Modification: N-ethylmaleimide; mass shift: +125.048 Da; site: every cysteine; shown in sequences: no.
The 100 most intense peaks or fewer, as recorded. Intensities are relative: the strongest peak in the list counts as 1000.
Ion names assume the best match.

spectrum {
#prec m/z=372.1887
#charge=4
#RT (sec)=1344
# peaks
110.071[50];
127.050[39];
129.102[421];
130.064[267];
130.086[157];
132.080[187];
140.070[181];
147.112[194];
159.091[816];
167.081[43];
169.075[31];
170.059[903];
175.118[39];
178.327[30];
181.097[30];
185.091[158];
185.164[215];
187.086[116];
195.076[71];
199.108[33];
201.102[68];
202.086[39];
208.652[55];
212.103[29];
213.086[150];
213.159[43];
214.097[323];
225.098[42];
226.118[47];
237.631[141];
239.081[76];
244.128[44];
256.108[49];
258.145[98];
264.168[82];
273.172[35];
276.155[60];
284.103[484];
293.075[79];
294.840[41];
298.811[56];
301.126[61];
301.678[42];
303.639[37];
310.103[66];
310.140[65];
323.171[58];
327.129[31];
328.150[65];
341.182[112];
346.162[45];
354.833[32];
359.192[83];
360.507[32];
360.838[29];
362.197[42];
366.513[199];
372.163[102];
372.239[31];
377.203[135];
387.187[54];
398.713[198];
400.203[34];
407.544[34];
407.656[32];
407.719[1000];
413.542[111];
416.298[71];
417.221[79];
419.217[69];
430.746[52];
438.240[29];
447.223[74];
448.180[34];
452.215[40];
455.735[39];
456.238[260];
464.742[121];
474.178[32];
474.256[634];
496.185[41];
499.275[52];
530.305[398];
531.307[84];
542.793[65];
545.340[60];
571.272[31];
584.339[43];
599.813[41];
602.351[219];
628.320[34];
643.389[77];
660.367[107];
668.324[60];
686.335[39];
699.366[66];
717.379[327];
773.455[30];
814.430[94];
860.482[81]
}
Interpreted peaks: 147.112 y1+ +K | 416.298 y3+ +LR | 208.652 y3++ | 545.340 y4+ +E | 273.172 y4++ | 660.367 y5+ +D | 773.455 y6+ +L | 860.482 y7+ +S | 430.746 y7++ | 499.275 y8++ +H | 542.793 y9++ +S | 362.197 y9+++ | 599.813 y10++ +N | 400.203 y10+++ | 628.320 y11++ +G | 419.217 y11+++ | 129.102 y1-H2O+ | 130.086 y1-NH3+ | 264.168 y4-H2O++ | 213.086 b2-H2O+ | 110.071 immonium H
Plausible peptides:
1) ETGNSHSLDELRK, 0.90
Precursor error: +2.5 ppm; Bonds covered: 10 of 12; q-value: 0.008; Neutral mass: 1484.726 Da; Order not fixed by the main ion series: E1-T2, L11-R12

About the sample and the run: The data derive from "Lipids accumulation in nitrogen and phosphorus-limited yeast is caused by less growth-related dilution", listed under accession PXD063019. Organisms in this study: Yarrowia lipolytica and Rhodotorula toruloides. Experimental condition: strain: IFO0880; material: cells; method: label-free data-dependent acquisition, Orbitrap Fusion Lumos. Digestion of the proteins employed trypsin. Precursor fragmentation: HCD.